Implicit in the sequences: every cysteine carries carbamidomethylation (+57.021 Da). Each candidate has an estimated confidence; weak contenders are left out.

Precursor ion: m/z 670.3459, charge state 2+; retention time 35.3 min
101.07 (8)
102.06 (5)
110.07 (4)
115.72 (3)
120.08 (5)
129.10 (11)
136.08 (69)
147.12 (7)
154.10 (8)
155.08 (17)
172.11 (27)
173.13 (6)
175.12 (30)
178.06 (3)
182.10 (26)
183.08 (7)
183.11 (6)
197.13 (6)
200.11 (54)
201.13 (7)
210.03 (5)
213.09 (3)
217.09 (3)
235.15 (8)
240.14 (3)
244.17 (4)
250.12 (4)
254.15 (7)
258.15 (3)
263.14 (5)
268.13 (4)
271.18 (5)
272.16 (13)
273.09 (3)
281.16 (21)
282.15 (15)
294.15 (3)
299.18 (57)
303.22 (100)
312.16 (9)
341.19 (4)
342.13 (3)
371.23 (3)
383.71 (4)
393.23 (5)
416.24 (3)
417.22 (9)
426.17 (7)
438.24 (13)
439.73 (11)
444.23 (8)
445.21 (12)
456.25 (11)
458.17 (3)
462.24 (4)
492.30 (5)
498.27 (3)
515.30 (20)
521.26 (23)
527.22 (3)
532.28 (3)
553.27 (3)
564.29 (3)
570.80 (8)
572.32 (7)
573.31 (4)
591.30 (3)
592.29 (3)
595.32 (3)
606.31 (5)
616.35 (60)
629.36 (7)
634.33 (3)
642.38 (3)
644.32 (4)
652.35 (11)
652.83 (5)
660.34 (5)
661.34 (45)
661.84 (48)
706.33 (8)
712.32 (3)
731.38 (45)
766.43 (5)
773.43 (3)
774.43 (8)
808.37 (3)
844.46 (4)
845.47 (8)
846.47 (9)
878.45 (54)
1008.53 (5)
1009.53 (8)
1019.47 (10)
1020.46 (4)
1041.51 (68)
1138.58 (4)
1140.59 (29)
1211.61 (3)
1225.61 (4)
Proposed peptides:
* QAVYFDTPDKR, 99%
Molecular formula: C60H90N16O19; Calculated mass: 1338.6568 Da; Error: +15.2 ppm; Matched intensity: 74%; Backbone bonds with an ion: 9 of 10; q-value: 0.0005; Neutral mass: 1338.677 Da; Order taken from the database: P8-D9
Peak assignments: 101.07 a(1)+; 120.08 imm. F; 136.08 imm. Y; 172.11 a(2)+; 175.12 y(1)+; 182.10 b(2)-H2O+; 183.08 b(2)-NH3+; 200.11 b(2)+; 213.09 int PD; 217.09 int DT; 235.15 int VY-CO; 263.14 int VY; 271.18 a(3)+; 281.16 b(3)-H2O+; 282.15 b(3)-NH3+; 299.18 b(3)+; 303.22 y(2)+; 341.19 int PDK; 426.17 int YFD; 439.73 y(7)++; 444.23 b(4)-H2O+; 445.21 b(4)-NH3+; 462.24 b(4)+; 498.27 y(4)-NH3+; 515.30 y(4)+; 521.26 y(8)++; 527.22 int YFDT; 570.80 y(9)++; 591.30 b(5)-H2O+; 592.29 b(5)-NH3+; 606.31 y(10)++; 616.35 y(5)+; 661.34 prec-H2O++; 661.84 prec-NH3++; 706.33 b(6)-H2O+; 731.38 y(6)+; 808.37 b(7)-NH3+; 878.45 y(7)+; 1019.47 b(9)-H2O+; 1041.51 y(8)+; 1140.59 y(9)+; 1211.61 y(10)+
Likely also present: LSEYALQQQEK (2+, m/z 668.85): 147.12 y(1)+; 201.13 b(2)+; 532.28 y(4)+; 660.34 y(5)+; 773.43 y(6)+; 844.46 y(7)+

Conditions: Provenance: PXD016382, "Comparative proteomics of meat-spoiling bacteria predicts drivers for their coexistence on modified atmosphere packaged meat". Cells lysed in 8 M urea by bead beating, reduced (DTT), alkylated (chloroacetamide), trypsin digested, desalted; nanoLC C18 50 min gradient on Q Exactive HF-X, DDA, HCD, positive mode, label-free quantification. Sample conditions: material: bacterial cells; medium: meat simulation medium; time: exponential growth phase. Proteins were subjected to digestion with trypsin. Peptides were fragmented with HCD and the spectra were recorded on Q Exactive HF-X.